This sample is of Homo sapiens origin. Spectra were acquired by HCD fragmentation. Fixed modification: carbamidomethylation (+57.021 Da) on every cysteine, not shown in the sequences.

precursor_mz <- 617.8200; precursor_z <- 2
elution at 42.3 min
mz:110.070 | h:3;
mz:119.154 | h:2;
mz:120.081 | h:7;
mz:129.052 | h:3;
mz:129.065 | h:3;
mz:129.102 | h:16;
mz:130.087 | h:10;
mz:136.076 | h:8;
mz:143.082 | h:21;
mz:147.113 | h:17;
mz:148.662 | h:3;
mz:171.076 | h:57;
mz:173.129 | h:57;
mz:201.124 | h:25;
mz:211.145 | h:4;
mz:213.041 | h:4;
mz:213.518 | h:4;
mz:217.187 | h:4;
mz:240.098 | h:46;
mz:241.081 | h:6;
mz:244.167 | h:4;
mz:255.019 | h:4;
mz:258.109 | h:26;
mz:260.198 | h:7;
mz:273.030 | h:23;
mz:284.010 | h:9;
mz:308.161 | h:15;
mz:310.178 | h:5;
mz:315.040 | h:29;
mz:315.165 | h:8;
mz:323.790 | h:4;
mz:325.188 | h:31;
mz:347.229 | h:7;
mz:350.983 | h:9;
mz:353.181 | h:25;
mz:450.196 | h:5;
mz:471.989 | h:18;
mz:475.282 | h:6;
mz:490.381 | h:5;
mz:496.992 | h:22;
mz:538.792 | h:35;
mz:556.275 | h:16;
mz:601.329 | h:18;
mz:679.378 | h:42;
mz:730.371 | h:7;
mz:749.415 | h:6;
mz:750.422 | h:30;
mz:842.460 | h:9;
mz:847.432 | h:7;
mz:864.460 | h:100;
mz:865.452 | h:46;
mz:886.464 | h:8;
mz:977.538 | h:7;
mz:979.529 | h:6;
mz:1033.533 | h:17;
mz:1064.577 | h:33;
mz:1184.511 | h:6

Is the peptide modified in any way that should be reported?
Yes, the peptide bears acetylation on the N-terminus.

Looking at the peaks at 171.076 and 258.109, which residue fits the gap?
Measured gap 87.033 versus residue mass 87.032: a match to serine (S).

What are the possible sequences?
(ac)-QSINAGFQSLK, 0.90

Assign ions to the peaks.
147.113 y1; 260.198 y2; 347.229 y3; 475.282 y4; 679.378 y6; 750.422 y7; 864.460 y8; 977.538 y9; 1064.577 y10; 171.076 b1; 258.109 b2; 556.275 b5; 129.102 y1-H2O; 130.087 y1-NH3; 847.432 y8-NH3; 240.098 b2-H2O; 241.081 b2-NH3; 353.181 b3-H2O; 143.082 a1; 129.065 int. AG; 173.129 int. SI-CO; 201.124 int. SI; 315.165 int. SIN; 120.081 Imm-F